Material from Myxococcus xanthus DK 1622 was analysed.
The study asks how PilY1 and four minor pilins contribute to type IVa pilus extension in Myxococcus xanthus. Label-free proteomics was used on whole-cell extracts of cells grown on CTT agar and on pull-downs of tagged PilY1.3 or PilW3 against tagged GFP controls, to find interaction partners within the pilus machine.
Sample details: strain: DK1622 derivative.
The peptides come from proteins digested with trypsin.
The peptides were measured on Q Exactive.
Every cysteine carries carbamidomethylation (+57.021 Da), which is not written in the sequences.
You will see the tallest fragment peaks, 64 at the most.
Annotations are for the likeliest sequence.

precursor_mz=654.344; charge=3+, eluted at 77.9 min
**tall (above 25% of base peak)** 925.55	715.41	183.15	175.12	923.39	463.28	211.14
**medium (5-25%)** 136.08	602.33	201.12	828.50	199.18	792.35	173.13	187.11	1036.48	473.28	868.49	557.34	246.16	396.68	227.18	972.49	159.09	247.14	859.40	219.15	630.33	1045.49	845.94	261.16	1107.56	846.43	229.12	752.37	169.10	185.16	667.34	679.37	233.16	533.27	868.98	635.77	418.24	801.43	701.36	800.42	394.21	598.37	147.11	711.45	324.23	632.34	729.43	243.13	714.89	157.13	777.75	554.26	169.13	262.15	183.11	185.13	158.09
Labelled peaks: 925.55 -> y8+, 715.41 -> y6+, 175.12 -> y1+, 923.39 -> b8+, 463.28 -> y8++, 211.14 -> b2-NH3+, 602.33 -> y5+, 828.50 -> y7+, 199.18 -> LL-CO internal, 792.35 -> b7+, 187.11 -> VS internal, 1036.48 -> b9+, 473.28 -> y4+, 246.16 -> y2+, 396.68 -> b7++, 227.18 -> LL internal, 972.49 -> b9-CH4SO+, 859.40 -> b8-CH4SO+, 169.10 -> VS-H2O internal, 324.23 -> IPL internal, 243.13 -> LE internal, 158.09 -> y1-NH3+
Best hit: KVSSM[Oxidation]QDMIPLLEQVAR
Assignment confidence: good, 95%
Close rivals: nothing close
Molecular formula: C83H145N23O27S2
Monoisotopic mass: 1960.0122 Da
Explained intensity: 56%
Taxon: Myxococcus xanthus
Measured neutral mass: 1960.010 Da
Likely also present: FVFLVAPDGSVR, charge 2, m/z 653.86; its peaks: 247.14 -> b2+, 394.21 -> b3+, 418.24 -> y4+, 533.27 -> y5+, 701.36 -> y7+, 800.42 -> y8+